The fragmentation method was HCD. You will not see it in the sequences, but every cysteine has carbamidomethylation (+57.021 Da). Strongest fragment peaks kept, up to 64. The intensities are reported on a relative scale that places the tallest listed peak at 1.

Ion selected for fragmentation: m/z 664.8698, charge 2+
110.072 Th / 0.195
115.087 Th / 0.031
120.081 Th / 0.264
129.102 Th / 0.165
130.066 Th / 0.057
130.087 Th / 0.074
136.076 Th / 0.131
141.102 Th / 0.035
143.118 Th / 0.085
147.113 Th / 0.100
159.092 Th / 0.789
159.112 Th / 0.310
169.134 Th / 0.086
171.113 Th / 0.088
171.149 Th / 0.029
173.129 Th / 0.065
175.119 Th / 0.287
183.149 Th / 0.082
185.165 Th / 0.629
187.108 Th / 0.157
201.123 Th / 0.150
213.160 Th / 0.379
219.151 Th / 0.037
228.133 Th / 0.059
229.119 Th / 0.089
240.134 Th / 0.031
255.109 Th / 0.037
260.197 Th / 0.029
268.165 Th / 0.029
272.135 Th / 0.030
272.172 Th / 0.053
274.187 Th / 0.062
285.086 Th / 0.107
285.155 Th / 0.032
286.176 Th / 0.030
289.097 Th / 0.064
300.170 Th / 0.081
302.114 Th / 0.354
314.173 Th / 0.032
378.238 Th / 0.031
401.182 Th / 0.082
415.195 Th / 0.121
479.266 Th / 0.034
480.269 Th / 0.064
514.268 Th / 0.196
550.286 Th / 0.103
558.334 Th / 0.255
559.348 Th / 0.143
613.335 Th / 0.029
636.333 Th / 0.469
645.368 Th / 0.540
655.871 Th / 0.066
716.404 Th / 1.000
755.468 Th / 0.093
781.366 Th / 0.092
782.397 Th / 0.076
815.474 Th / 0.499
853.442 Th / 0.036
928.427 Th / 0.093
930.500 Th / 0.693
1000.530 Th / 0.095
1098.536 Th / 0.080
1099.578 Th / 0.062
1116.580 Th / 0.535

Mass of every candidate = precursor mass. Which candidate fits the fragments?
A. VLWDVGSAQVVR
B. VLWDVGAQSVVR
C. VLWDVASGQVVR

The answer is C, VLWDVASGQVVR.

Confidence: very high
What each peak is:
175.12 → y1
274.19 → y2
558.33 → y5
645.37 → y6
716.40 → y7
815.47 → y8
930.50 → y9
1116.58 → y10
213.16 → b2
514.27 → b4
613.34 → b5
185.17 → a2
143.12 → internal VA-CO
171.11 → internal VA
228.13 → internal QV
285.16 → internal GQV
300.17 → internal LW
302.11 → internal WD
401.18 → internal WDV
415.20 → internal LWD
159.09 → immonium W